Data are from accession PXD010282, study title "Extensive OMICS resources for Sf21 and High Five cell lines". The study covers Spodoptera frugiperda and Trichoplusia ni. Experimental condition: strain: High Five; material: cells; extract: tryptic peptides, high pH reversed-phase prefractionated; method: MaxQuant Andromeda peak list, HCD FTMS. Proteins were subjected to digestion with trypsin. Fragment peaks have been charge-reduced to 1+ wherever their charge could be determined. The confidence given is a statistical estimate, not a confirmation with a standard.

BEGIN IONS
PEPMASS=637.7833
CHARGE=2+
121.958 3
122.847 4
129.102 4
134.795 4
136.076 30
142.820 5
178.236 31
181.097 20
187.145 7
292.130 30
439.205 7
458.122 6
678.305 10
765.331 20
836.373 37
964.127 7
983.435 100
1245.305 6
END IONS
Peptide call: YQFASTGC[Carbamidomethyl]GQR
Probability correct: 0.90
Formula: C53H79N17O18S
Intensity explained: 71%
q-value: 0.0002
Observed mass: 1273.552 Da
Annotation: 678.305 = y6 | 765.331 = y7 | 836.373 = y8 | 983.435 = y9 | 292.130 = b2 | 439.205 = b3 | 136.076 = immonium Y